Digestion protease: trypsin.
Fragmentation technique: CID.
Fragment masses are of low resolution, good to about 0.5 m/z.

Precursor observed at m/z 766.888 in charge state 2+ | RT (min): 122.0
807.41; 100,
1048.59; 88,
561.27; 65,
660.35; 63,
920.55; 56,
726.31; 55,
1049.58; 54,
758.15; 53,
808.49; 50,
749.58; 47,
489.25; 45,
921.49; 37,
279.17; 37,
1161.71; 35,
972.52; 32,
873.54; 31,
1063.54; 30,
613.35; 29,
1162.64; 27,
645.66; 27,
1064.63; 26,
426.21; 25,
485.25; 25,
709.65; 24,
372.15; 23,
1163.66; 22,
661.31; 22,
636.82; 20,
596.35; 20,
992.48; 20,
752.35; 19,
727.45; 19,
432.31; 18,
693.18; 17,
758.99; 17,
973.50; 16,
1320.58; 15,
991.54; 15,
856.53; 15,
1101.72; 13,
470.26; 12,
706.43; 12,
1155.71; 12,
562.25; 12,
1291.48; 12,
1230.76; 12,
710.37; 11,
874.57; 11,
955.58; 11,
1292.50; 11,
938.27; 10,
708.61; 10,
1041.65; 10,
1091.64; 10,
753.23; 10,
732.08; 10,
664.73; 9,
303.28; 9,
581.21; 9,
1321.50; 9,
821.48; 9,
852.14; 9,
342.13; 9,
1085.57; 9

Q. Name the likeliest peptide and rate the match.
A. NEQLGALFVEEQR
Match probability: 99%

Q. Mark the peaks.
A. {"303.28": "y2", "372.15": "b3", "432.31": "y3", "485.25": "b4", "561.27": "y4", "562.25": "y4+i", "596.35": "b6-NH3", "613.35": "b6", "660.35": "y5", "661.31": "y5+i", "726.31": "b7", "727.45": "b7+i", "758.15": "p-H2O^2", "807.41": "y6", "808.49": "y6+i", "856.53": "b8-NH3", "873.54": "b8", "874.57": "b8+i", "920.55": "y7", "921.49": "y7+i", "955.58": "b9-NH3", "972.52": "b9", "991.54": "y8", "1048.59": "y9", "1049.58": "y9+i", "1101.72": "b10", "1161.71": "y10", "1162.64": "y10+i", "1230.76": "b11"}

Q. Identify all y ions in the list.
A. y2, y3, y4, y5, y6, y7, y8, y9 and y10.

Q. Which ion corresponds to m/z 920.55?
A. The ion observed at m/z 920.55 is y7. It represents the last 7 residues (LFVEEQR), charge 1+.